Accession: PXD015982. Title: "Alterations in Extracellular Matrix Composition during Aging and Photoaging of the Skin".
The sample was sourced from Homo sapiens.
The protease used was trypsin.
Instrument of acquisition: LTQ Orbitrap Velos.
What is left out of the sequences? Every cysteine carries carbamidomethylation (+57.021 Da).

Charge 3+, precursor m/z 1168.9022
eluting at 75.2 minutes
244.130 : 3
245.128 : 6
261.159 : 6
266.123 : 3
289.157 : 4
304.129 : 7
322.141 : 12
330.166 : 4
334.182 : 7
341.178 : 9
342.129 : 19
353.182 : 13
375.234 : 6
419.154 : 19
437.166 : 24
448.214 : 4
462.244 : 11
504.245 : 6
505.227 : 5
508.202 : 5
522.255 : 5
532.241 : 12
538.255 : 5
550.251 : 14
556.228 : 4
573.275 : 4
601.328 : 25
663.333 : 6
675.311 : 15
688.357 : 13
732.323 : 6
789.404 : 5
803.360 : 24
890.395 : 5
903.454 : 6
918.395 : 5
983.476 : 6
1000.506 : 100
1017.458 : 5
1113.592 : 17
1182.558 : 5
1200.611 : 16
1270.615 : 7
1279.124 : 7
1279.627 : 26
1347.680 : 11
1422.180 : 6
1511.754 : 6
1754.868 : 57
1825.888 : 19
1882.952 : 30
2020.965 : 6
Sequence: GYTDILAVDPDEPVHGAPFYFSLPNTSPEISR
P(correct): 99%
Next best: none close
PTMs: none; Molecular formula: C160H234N38O51; Calculated monoisotopic mass: 3503.6885 Da; Precursor mass error: -1.1 ppm; Bond coverage: 17 of 31; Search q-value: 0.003; Source protein: Desmocollin-3 (DSC3, Q14574); Location: 590-621; Precursor neutral mass: 3503.685 Da; Cleavage: one end was not made by the enzyme; Order not shown by the fragments: G1-T3, A7-D9, P10-H15, P18-Y20, P28-E29, I30-R32
Peak assignments:
- y3, 375.234
- y5, 601.328
- y6, 688.357
- y7, 789.404
- y8, 903.454
- y9, 1000.506
- y10, 1113.592
- y11, 1200.611
- y12, 1347.680
- y15, 1754.868
- y16, 1825.888
- y17, 1882.952
- y23++, 1279.124
- b3, 322.141
- b4, 437.166
- b5, 550.251
- b6, 663.333
- y2-NH3, 245.128
- y4-NH3++, 244.130
- y9-NH3, 983.476
- y23-NH3++, 1270.615
- b3-H2O, 304.129
- b4-H2O, 419.154
- b5-H2O, 532.241
- a5, 522.255
- int HGA, 266.123
- int TDI, 330.166
- int PDE, 342.129
- int PVHGA, 462.244
- int PDEPVH, 675.311